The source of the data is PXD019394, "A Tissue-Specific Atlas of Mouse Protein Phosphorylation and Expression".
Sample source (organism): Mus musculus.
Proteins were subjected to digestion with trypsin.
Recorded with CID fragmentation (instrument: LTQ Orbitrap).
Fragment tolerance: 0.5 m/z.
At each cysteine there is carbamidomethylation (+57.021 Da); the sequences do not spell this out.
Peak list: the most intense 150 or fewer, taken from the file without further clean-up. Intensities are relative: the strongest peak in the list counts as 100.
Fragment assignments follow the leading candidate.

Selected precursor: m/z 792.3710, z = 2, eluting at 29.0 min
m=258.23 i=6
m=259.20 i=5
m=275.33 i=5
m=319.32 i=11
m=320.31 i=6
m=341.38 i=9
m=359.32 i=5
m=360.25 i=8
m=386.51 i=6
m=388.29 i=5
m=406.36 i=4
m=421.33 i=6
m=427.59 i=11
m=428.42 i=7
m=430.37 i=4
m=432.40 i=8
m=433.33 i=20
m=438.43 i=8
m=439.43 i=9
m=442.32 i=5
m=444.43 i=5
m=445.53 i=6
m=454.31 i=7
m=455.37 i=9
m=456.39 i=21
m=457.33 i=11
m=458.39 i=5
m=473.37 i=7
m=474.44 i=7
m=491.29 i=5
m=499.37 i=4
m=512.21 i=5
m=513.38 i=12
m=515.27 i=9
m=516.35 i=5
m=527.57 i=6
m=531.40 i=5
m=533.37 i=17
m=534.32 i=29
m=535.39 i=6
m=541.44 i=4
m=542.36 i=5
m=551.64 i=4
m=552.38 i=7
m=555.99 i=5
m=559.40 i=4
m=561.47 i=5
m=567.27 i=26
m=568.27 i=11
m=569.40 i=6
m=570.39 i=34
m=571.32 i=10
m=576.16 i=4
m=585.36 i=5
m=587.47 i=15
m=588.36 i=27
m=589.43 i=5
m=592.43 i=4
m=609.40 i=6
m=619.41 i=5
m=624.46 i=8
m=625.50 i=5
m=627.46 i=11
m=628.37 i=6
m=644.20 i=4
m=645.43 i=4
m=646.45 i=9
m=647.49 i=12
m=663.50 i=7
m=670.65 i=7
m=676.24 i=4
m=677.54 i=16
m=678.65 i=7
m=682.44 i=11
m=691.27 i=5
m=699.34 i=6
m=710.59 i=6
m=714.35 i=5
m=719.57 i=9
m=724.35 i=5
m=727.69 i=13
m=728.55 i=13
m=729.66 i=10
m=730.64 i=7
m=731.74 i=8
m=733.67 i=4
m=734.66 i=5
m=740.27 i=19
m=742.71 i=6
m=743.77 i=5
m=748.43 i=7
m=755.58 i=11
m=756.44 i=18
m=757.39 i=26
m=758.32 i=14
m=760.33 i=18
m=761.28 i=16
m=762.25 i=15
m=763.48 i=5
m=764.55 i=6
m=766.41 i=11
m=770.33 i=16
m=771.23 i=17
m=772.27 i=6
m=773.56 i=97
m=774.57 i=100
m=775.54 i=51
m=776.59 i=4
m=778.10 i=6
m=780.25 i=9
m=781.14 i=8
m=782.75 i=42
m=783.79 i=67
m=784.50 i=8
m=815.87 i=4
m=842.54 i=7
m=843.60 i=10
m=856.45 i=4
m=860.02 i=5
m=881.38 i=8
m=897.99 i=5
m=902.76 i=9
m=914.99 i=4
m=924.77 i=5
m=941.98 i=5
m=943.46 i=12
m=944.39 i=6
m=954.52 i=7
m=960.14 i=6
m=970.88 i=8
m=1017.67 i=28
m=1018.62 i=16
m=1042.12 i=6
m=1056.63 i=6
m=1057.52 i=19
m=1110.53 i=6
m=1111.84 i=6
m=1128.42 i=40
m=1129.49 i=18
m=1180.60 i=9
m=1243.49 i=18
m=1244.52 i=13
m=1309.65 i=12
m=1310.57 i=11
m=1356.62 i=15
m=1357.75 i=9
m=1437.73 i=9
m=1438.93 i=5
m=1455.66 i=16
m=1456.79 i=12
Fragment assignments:
* 275.33 = y2
* 567.27 = y4
* 682.44 = y5
* 943.46 = y7
* 1057.52 = y8
* 1128.42 = y9
* 1243.49 = y10
* 1356.62 = y11
* 1455.66 = y12
* 728.55 = y12(2+)
* 341.38 = b3
* 456.39 = b4
* 1017.67 = b9
* 1180.60 = b10
* 1309.65 = b11
* 1437.73 = b12
* 258.23 = y2-NH3
* 1110.53 = y9-H2O
* 438.43 = b4-H2O
* 439.43 = b4-NH3
* 624.46 = b6-NH3
* 724.35 = b7-H2O
* 499.37 = a5
* 719.57 = b12(2+) or y12-H2O(2+)
* 783.79 = prec-H2O(2+)
* 568.27 = y4 13C
* 944.39 = y7 13C
* 1018.62 = b9 13C
* 1129.49 = y9 13C
* 1244.52 = y10 13C
* 1310.57 = b11 13C
* 1357.75 = y11 13C
* 1456.79 = y12 13C
Candidate peptides:
#1 KVLDANTCDYEQK [99%]
Error: -1.4 ppm | Protein: Serine/threonine-protein kinase MARK1 (Mark1, Q8VHJ5) | Position in protein: 723-735 | Organism: Mus musculus